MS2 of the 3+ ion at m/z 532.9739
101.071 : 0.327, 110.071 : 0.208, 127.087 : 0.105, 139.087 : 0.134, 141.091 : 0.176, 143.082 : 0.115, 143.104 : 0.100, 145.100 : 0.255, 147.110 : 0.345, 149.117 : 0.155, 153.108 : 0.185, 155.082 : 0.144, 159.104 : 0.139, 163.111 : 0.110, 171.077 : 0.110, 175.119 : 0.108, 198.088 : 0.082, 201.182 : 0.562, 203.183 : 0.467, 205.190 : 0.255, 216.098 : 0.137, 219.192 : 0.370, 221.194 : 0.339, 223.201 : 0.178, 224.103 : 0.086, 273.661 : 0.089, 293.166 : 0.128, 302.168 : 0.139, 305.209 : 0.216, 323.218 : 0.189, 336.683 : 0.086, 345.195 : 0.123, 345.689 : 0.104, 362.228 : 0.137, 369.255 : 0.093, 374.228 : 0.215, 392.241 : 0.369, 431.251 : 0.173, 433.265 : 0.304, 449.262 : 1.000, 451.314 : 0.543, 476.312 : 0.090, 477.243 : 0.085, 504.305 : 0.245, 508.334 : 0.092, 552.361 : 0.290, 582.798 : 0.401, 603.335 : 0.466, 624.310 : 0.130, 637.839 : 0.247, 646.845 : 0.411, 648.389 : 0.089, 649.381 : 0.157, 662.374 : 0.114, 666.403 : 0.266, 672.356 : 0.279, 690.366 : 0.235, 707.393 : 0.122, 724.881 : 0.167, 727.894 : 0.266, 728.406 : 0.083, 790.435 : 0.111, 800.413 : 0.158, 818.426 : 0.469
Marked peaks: 451.314 y1 | 552.361 y2 | 666.403 y3 | 392.241 b1 | 449.262 b2 | 603.335 b4 | 690.366 b5 | 818.426 b6 | 648.389 y3-H2O | 649.381 y3-NH3 | 431.251 b2-H2O | 672.356 b5-H2O | 800.413 b6-H2O | 662.374 a5 | 101.071 immonium Q | 305.209 cleaved tag
Matches:
1) (itraq8)-SGPGSQLNTK(itraq8)	firm
Bonds covered: 8 of 9 | Neutral mass: 1595.900 Da

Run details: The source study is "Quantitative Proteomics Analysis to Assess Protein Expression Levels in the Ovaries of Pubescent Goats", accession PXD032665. Source species: Capra hircus. Recorded for this sample: strain: Anhui white goat; material: ovary; itraq mix: prepubertal and pubertal ovaries. The digestion used trypsin. The spectra were recorded on Q Exactive HF.